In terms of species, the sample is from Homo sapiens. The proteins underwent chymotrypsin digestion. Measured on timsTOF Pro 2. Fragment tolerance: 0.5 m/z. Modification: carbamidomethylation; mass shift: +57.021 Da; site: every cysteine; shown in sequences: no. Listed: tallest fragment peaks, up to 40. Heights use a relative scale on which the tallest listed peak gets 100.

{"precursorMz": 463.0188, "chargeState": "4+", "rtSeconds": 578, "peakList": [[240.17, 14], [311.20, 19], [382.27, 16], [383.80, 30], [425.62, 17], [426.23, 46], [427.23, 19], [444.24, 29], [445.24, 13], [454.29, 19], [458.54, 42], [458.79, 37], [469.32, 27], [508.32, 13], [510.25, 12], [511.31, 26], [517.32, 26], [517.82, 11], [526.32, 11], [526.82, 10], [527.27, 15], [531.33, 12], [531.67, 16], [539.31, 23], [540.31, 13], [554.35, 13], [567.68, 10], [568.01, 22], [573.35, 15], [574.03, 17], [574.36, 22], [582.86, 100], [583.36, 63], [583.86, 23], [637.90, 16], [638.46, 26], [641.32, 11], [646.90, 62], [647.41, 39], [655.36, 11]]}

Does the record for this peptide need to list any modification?
No.

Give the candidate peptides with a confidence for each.
- EKADIKGPEDKKKHLL, 0.99

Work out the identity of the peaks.
382.27 y3
510.25 y4
638.46 y5
554.35 y9++
582.86 y10++
646.90 y11++
444.24 b4
240.17 b2-H2O
311.20 b3-H2O
426.23 b4-H2O
539.31 b5-H2O
458.54 precursor-H2O++++

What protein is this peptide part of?
ATP synthase F(1) complex subunit gamma, mitochondrial (ATP5F1C, P36542), residues 78 to 93.

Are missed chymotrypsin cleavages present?
1, located after L15.

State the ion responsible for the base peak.
m/z 582.86 is due to y10++, that is, the last 10 residues (GPEDKKKHLL), charge 2+.